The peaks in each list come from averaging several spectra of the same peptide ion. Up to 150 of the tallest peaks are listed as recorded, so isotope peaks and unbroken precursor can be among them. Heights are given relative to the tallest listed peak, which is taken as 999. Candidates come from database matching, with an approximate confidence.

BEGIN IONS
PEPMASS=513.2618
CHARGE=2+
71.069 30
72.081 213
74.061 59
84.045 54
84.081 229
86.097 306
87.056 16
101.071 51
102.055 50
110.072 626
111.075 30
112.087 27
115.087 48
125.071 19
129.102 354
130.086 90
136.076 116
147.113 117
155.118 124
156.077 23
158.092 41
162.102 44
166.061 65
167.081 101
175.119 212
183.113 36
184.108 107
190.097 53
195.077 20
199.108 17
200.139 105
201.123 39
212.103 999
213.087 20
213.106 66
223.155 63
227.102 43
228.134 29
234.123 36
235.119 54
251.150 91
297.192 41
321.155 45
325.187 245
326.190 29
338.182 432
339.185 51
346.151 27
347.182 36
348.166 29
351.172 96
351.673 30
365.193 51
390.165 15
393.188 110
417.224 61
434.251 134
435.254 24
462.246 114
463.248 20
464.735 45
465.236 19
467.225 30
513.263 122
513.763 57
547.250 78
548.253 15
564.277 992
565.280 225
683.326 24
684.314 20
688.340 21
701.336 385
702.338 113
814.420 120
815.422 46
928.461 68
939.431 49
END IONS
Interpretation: PNIHPEYR 0.99
Modifications: none; Formula: C46H68N14O13; Protein match: Large ribosomal subunit protein bL31B (ykgM, P0A7N1); Location: 3-10; Taxon: Escherichia coli; Order not fixed by the main ion series: none
Marked peaks:
mz,ion
212.103,b2
564.277,y4
110.072,immonium H
338.182,y2
701.336,y5
86.097,immonium L/I
325.187,b3
565.280,y4 13C
175.119,y1
434.251,a4
513.263,precursor++
814.420,y6
136.076,immonium Y
462.246,b4
702.338,y5 13C
184.108,a2
200.139,internal-NI-CO
351.172,y5++
251.150,internal-IH
547.250,y4-NH3
928.461,y7
213.106,b2 13C
223.155,internal-IH-CO
513.763,precursor++ 13C
84.045,immonium E-H2O
235.119,internal-HP
339.185,y2 13C
365.193,internal-NIH
102.055,immonium E
815.422,y6 13C
464.735,y7++
321.155,y2-NH3
227.102,internal-PE
158.092,y1-NH3
297.192,a3
111.075,immonium H 13C
467.225,y3
351.673,y5++ 13C
228.134,internal-NI
326.190,b3 13C
112.087,immonium R-NH3
683.326,y5-H2O
435.254,a4 13C
688.340,b6
684.314,y5-NH3
463.248,b4 13C
195.077,b2-NH3
465.236,y7++ 13C
199.108,internal-PE-CO
87.056,immonium N
548.253,y4-NH3 13C
390.165,internal-PEY

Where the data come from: Organism: Escherichia coli. Fragmentation mode: HCD.